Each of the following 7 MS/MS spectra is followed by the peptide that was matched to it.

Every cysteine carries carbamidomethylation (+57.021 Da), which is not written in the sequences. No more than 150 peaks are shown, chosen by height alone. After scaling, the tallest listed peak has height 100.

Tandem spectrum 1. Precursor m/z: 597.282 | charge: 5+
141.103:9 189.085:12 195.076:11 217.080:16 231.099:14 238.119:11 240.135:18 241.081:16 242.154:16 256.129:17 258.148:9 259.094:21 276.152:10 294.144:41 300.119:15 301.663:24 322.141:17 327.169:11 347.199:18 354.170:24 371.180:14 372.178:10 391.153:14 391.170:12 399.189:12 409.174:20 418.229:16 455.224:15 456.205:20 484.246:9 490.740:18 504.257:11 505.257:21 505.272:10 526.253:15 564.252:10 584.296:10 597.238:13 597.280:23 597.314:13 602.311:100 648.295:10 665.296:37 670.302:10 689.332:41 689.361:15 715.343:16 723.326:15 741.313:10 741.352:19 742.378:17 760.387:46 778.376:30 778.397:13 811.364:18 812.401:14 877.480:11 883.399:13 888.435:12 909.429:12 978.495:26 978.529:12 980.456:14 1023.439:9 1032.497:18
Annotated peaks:
231.10 a2
238.12 int. SAP-H2O
240.14 int. APA
241.08 b2-H2O
256.13 int. SAP
258.15 y2-H2O
259.09 b2
276.15 y2
301.66 y6²⁺
327.17 int. SAPA
347.20 y3
354.17 b3-H2O
372.18 b3
418.23 y4
455.22 int. PAAAGS
505.26 y5
584.30 y6-H2O
602.31 y6
689.36 y7
742.38 y8-H2O
760.39 y8
811.36 b8-H2O
888.44 y10
1032.50 y12
Best candidate: EELQANGSAPAADKEEPAAAGSGAASPSAAEK
P(correct): 90%

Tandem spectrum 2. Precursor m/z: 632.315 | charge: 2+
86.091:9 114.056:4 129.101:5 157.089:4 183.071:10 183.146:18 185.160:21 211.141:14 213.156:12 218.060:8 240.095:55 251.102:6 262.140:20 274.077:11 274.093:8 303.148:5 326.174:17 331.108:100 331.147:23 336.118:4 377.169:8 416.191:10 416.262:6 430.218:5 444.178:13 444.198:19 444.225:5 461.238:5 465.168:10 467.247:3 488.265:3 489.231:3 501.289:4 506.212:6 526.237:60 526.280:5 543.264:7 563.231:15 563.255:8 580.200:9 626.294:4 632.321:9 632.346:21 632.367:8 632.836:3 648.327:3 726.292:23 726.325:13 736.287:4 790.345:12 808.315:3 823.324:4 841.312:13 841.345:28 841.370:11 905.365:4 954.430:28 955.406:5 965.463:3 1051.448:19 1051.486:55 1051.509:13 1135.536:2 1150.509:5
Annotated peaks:
129.10 y1-H2O
213.16 b2
262.14 y2
336.12 int. DYG
377.17 y3
489.23 int. PLDY
506.21 y4
526.24 y9²⁺
563.23 y5
726.29 y6
823.32 y7-H2O
841.31 y7
1051.45 y9
1150.51 y10
Best candidate: LVPLDYGEDDK
P(correct): 99%

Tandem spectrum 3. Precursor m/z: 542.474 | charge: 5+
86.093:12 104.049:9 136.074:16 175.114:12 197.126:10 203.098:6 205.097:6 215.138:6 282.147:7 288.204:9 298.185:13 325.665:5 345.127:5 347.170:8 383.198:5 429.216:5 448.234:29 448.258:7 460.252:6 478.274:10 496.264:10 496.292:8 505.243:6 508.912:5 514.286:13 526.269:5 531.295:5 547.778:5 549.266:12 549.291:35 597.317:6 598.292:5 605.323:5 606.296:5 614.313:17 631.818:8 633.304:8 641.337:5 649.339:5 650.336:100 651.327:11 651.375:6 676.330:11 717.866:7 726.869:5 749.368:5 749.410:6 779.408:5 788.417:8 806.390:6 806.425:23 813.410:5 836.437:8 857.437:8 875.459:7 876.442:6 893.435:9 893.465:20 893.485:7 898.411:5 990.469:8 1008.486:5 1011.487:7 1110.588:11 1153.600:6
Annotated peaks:
136.07 immonium Y
197.13 b2-H2O
215.14 b2
288.20 y2
325.67 y5²⁺
448.23 y3
514.29 b5
549.29 y4
598.29 b11-H2O²⁺
633.30 y5-NH3
650.34 y5
749.41 y6
788.42 y7-H2O
806.43 y7
875.46 y8-H2O
876.44 y8-NH3
893.47 y8
Best candidate: LTTPTYGDLNHLVSATMSGVTTCLR
P(correct): 90%

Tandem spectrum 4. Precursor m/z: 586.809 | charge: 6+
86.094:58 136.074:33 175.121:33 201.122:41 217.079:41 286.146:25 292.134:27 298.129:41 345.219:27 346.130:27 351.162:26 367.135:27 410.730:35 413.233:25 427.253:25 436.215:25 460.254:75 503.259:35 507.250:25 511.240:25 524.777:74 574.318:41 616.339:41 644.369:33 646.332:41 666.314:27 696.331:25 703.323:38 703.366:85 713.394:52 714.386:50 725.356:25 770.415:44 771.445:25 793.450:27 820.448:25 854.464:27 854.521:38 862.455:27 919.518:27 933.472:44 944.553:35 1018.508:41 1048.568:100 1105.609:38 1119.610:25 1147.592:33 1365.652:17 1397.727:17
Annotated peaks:
86.09 immonium L/I
175.12 y1
345.22 y3
410.73 b8²⁺
460.25 y4
524.78 b10²⁺
574.32 b11²⁺
646.33 y5
703.37 y6
820.45 b8
862.46 b25³⁺
919.52 b9
1018.51 y9
1048.57 b10
Best candidate: GHSTRPLAVEVVTEDLPQLGDLAVSEVGWDGLR
P(correct): 90%

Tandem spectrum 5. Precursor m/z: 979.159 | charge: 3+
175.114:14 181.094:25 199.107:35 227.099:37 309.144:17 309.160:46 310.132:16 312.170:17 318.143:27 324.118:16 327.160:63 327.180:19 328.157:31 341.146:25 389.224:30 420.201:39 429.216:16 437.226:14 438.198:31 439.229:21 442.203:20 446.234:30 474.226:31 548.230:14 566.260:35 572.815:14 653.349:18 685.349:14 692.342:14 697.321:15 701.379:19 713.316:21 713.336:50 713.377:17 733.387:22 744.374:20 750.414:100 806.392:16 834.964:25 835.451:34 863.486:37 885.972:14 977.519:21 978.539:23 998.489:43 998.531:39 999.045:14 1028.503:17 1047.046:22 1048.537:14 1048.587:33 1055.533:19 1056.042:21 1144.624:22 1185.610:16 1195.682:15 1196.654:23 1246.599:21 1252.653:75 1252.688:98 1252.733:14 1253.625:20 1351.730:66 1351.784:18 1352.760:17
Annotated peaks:
309.16 a3
318.14 int. PGY
327.18 y5²⁺
341.15 int. NPE
438.20 b4
439.23 int. NLPN
566.26 b5
653.35 y5
713.32 b6
733.39 y6-NH3
750.41 y6
863.49 y7
977.52 y8
998.49 y18²⁺
1048.59 y9
1055.53 y19²⁺
1056.04 y19²⁺ M+1
1185.61 y21²⁺
1252.65 y11
1351.73 y12
Best candidate: [-17.0265]-QQPTQFINPETPGYVGFANLPNQVHR
P(correct): 90%

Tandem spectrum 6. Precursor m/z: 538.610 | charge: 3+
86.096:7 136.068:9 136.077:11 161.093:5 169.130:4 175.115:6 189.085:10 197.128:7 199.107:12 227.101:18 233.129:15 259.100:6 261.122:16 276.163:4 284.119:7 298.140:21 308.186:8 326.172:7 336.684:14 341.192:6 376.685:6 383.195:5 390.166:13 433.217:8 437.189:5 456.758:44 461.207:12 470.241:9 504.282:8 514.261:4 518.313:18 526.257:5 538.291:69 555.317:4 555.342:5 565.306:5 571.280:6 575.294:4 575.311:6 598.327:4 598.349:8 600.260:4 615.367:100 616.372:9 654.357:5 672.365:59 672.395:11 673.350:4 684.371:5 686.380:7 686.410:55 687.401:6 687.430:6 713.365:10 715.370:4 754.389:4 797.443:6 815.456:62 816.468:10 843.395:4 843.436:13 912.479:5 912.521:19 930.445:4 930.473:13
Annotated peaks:
86.10 immonium L/I
161.09 a2
189.09 b2
276.16 y2
336.68 y6²⁺
504.28 y4
514.26 b5
571.28 b6
575.31 y5
654.36 y6-H2O
672.37 y6
684.37 b7
713.37 y14²⁺
843.44 y8
930.45 y9
Best candidate: TSPVEGLSGNPADLEK
P(correct): 90%

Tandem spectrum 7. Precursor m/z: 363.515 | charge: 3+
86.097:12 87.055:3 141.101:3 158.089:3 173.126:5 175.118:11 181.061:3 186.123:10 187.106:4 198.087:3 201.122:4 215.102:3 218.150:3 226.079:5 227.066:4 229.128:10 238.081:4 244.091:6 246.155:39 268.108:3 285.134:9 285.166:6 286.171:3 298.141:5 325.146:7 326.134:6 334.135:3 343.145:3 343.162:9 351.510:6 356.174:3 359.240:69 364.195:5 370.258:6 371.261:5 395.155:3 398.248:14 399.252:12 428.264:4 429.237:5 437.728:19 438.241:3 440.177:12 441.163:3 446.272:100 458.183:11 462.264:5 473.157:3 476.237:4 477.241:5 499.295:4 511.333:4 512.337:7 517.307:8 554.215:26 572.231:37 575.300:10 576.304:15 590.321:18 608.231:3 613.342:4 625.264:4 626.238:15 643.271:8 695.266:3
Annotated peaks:
86.10 immonium L/I
87.06 immonium N
158.09 y1-NH3
173.13 int. SL-CO
175.12 y1
187.11 int. DV-CO
201.12 int. SL
215.10 int. DV
226.08 b2-H2O
227.07 b2-NH3
229.13 y2-NH3
244.09 b2
246.16 y2
325.15 b3-H2O
326.13 b3-NH3
343.16 b3
359.24 y3
428.26 y4-H2O
429.24 y4-NH3
440.18 b4-H2O
441.16 b4-NH3
446.27 y4
458.18 b4
499.30 y5-H2O
517.31 y5
554.22 b5-H2O
572.23 b5
613.34 y6-H2O
625.26 b6-H2O
626.24 b6-NH3
643.27 b6
Best candidate: QDVDNASLAR
P(correct): 99%

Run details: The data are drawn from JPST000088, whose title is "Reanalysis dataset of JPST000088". The biological source of the sample is Homo sapiens. Digested with trypsin. The experiment used TripleTOF 5600 as its mass spectrometer.